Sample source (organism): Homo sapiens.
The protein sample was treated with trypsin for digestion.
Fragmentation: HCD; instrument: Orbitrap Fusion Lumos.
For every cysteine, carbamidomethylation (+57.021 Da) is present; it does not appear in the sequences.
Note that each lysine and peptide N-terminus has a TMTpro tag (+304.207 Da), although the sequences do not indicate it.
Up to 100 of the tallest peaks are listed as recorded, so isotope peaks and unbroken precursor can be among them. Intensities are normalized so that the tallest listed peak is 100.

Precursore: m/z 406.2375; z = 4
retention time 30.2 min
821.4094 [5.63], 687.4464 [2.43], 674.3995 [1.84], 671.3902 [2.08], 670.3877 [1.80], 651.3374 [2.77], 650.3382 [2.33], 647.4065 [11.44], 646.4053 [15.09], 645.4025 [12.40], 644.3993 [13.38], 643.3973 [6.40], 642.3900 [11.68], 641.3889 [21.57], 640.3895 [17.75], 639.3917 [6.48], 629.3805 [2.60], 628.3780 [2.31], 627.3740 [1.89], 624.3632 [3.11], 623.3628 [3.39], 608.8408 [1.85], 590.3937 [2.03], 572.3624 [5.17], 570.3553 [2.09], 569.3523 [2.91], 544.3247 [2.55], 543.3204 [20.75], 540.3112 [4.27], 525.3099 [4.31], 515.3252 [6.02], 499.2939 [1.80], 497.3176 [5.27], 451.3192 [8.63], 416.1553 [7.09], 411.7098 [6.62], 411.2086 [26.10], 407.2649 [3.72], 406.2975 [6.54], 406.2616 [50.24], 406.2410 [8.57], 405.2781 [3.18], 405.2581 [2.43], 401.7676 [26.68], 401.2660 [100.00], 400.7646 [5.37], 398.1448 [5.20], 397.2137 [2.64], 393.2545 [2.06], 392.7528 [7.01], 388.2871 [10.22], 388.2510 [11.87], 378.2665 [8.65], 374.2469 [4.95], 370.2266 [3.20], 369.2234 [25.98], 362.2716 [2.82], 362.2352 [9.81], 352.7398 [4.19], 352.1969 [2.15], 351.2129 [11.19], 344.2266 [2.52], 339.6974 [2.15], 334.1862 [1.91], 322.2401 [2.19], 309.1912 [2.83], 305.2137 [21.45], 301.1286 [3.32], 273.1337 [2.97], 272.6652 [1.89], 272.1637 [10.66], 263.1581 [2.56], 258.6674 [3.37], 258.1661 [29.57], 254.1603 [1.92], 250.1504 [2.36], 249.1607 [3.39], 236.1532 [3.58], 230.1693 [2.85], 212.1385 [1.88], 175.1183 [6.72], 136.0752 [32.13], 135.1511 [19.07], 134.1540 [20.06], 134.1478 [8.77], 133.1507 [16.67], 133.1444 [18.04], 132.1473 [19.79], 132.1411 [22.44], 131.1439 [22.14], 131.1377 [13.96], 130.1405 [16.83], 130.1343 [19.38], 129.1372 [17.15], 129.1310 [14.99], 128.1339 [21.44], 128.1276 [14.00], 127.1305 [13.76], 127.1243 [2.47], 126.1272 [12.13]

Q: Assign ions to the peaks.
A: 126.13 -> reporter ion | 127.12 -> reporter ion | 127.13 -> reporter ion | 128.13 -> reporter ion | 128.13 -> reporter ion | 129.13 -> reporter ion | 129.14 -> reporter ion | 130.13 -> reporter ion | 130.14 -> reporter ion | 131.14 -> reporter ion | 131.14 -> reporter ion | 132.14 -> reporter ion | 132.15 -> reporter ion | 133.14 -> reporter ion | 133.15 -> reporter ion | 134.15 -> reporter ion | 134.15 -> reporter ion | 135.15 -> reporter ion | 136.08 -> imm Y | 254.16 -> internal-PR | 263.16 -> b2-18^2 | 272.16 -> b2^2 | 272.67 -> b2^2 13C | 273.13 -> internal-HY-28 | 301.13 -> internal-HY | 305.21 -> intact tag | 344.23 -> y3-17^2 | 351.21 -> internal-PPR | 352.74 -> y3^2 | 378.27 -> a1 | 392.75 -> y4-17^2 | 393.25 -> y4-17^2 13C | 401.27 -> y4^2 | 401.77 -> y4^2 13C | 411.21 -> b4^2 | 411.71 -> b4^2 13C | 416.16 -> internal-HYD | 451.32 -> y1 | 515.33 -> a2 | 525.31 -> b2-18 | 540.31 -> y6^2 | 543.32 -> b2 | 544.32 -> b2 13C | 590.39 -> y2-17 | 608.84 -> y7^2 | 687.45 -> y3-17 | 821.41 -> b4

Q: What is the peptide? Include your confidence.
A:
#1 THYDPPRK	secure, 99%

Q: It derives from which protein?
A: Heterogeneous nuclear ribonucleoprotein H (HNRNPH1, P31943), residues 193 to 200; number of other genes with the same peptide: 1.